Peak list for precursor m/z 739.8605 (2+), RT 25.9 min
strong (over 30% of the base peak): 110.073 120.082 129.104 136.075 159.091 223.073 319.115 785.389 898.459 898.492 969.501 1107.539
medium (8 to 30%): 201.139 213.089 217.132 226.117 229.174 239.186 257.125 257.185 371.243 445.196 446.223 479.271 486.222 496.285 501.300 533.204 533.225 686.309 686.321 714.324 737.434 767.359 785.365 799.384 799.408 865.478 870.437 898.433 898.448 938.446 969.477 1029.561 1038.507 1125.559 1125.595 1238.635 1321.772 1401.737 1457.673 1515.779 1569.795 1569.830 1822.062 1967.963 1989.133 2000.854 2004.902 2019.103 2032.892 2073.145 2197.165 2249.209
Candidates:
* VPSTEAEALASSLM[Oxidation]G - probable
Formula: C61H103N15O25S
Precursor mass error: +6.4 ppm
Explained intensity: 16%
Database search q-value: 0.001
Protein: Rab GDP dissociation inhibitor beta (GDI2, P50395)
Residues the ladder does not order: V1-E7, S11-L13, M14-G15
Ion assignments: 223.073: y2+ | 686.321: a7+ | 969.477: b10+ | 1125.559: b12-H2O+ | 785.365: b8+ | 446.223: y5-CH4SO+ | 714.324: b7+ | 898.448: b9+ | 1038.507: b11-H2O+ | 1238.635: b13-H2O+ | 767.359: b8-H2O+

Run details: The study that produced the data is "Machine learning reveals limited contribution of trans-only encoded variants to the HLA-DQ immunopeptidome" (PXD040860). The sample was obtained from Homo sapiens. Conditions of this sample: run type: fraction series; strain: IHW09090; material: HLA-homozygous B lymphoblastoid cells; medium: RPMI with 15% fetal bovine serum and sodium pyruvate; extract: HLA-DQ-bound peptides (SPVL3 antibody affinity eluate); fraction: RP-HPLC fraction 25. Which protease was used? None; the peptides were measured undigested. Instrument | TripleTOF 5600.